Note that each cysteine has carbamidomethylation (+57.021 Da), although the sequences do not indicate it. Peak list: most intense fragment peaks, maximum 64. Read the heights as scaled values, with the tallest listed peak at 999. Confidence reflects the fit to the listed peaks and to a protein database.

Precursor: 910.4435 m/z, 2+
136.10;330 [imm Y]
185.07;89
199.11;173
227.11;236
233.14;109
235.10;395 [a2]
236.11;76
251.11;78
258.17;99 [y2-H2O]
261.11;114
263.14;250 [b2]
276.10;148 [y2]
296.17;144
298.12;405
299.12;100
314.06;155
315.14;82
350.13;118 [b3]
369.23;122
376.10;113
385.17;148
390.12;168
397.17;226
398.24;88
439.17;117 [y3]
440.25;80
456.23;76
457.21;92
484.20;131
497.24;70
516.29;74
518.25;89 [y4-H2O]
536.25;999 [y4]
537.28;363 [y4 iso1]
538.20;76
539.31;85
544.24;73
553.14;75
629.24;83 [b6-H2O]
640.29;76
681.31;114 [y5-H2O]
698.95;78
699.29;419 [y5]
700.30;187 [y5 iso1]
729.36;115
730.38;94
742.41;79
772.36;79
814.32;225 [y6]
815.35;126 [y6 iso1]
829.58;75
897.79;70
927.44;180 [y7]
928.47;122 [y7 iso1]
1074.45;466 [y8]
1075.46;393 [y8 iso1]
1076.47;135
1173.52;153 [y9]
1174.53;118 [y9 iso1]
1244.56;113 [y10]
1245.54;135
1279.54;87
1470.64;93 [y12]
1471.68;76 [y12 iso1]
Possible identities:
* VYSPEAVFLDYPYEK, high
Mods: none
Molecular formula: C88H122N16O26
Theoretical neutral mass: 1818.8716 Da
Error: +0.5 ppm
Explained intensity: 56%
Protein's organism: Trichodesmium erythraeum
Neutral mass: 1818.872 Da
Residues the ladder does not order: V1-Y2, P4-E5, E14-K15

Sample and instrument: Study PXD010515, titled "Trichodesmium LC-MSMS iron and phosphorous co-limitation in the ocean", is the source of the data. The sample analysed here came from Trichodesmium erythraeum IMS101. The sample: strain: IMS101. Enzyme: trypsin. MS used: Orbitrap Fusion. Fragment tolerance: 0.5 m/z.